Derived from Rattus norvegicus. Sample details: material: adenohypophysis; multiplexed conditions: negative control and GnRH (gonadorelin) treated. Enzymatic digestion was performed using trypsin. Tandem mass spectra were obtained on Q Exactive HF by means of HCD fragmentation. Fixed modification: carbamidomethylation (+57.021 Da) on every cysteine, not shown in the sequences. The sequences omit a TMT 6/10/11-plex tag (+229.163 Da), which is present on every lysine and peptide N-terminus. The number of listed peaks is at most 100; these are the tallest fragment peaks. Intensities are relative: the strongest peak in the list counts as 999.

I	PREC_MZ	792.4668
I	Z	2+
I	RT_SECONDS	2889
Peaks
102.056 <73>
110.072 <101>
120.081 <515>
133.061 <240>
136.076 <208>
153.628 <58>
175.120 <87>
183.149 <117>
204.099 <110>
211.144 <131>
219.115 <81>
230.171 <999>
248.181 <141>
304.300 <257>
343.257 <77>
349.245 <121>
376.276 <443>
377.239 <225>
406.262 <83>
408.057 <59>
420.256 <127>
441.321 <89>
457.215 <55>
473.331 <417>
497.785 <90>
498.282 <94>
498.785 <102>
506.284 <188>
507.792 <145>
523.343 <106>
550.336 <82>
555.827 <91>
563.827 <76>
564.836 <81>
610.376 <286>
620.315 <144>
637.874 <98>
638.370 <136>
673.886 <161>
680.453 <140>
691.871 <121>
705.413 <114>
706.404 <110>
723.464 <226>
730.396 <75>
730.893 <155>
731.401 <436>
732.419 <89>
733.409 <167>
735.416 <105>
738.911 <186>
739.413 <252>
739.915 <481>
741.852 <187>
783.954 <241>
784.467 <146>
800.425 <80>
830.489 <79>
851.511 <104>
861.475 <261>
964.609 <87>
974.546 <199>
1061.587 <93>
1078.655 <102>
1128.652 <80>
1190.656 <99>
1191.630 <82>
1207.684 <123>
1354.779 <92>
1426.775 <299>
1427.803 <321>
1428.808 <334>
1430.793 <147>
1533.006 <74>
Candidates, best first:
* FENLQLSFK (99%)
Modifications: only the fixed ones
Formula: C69[13C]8H120N14[15N]2O19
Matched intensity: 40%
Cleavages seen: 8 of 8
Observed mass: 1582.919 Da
Order not shown by the fragments: none
Fragment annotation: 102.056 imm E; 120.081 imm F; 230.171 cleaved tag; 349.245 a1; 376.276 y1; 377.239 b1; 506.284 b2; 523.343 y2; 610.376 y3; 620.315 b3; 705.413 a4; 723.464 y4; 733.409 b4; 783.954 precursor-NH3 2+; 851.511 y5; 861.475 b5; 964.609 y6; 974.546 b6; 1061.587 b7; 1078.655 y7; 1190.656 b8-H2O; 1191.630 b8-NH3; 1207.684 y8